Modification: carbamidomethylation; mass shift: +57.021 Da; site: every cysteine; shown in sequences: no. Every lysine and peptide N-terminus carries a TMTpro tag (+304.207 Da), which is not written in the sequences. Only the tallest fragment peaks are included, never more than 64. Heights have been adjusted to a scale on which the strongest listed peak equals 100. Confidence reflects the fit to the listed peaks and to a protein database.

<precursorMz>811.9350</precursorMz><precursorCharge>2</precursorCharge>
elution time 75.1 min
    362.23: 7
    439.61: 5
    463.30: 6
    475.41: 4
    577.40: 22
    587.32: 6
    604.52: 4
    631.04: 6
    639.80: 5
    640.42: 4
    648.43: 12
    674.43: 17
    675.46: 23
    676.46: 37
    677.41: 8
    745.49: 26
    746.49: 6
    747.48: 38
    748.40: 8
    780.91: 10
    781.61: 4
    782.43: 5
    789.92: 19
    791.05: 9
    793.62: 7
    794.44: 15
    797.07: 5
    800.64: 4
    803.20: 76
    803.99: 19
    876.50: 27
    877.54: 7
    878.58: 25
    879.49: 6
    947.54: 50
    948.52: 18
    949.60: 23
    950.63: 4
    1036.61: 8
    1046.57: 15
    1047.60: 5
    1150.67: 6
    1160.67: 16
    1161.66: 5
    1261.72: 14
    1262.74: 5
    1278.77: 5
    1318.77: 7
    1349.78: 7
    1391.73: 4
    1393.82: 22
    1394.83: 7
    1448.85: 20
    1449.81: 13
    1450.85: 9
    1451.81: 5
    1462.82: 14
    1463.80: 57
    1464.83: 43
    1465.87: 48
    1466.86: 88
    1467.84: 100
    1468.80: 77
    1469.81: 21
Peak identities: y5 (587.32) | y6 +S (674.43) | y7 +A (745.49) | y8 +M (876.50) | y9 +A (947.54) | y10 +V (1046.57) | y11 +N (1160.67) | y12 +T (1261.72) | b1 +G (362.23) | b2 +T (463.30) | b3 +N (577.40) | b4 +V (676.46) | b5 +A (747.48) | b6 +M (878.58) | b7 +A (949.60) | b8 +S (1036.61) | b9 +N (1150.67) | b10 +Q (1278.77) | b11 +A (1349.78) | b12 +V (1448.85) | a4 (648.43) | parent-H2O++ (803.20) | b4 iso1 (677.41) | y7 iso1 (746.49) | b5 iso1 (748.40) | y8 iso1 (877.54) | b6 iso1 (879.49) | y9 iso1 (948.52) | b7 iso1 (950.63) | y10 iso1 (1047.60) | y11 iso1 (1161.66) | y12 iso1 (1262.74) | b12 iso1 (1449.81)
Candidate peptides:
1) GTNVAMASNQAVR 99%
PTMs: only the fixed ones | Formula: C60[13C]7H116N20[15N]2O22S | Mass error: +1.5 ppm | Matched intensity: 46% | Protein match: E3 SUMO-protein ligase RanBP2 (RANBP2, P49792) | Termini: one end was not made by the enzyme | Residues the ladder does not order: none

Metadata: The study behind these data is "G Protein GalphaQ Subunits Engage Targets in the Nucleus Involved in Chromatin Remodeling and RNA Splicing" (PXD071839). Species: Homo sapiens. Sample conditions: strain: HEK293A; material: cells; extract: streptavidin pulldown of biotinylated proteins; multiplexed conditions: Galphaq(Q209L)-TurboID, Galphaq(wild type)-TurboID, TurboID-CaaX control. Enzyme used for proteolysis: trypsin. Fragmentation: CID; instrument: Orbitrap Fusion. Expect fragment mass errors of up to 0.5 m/z.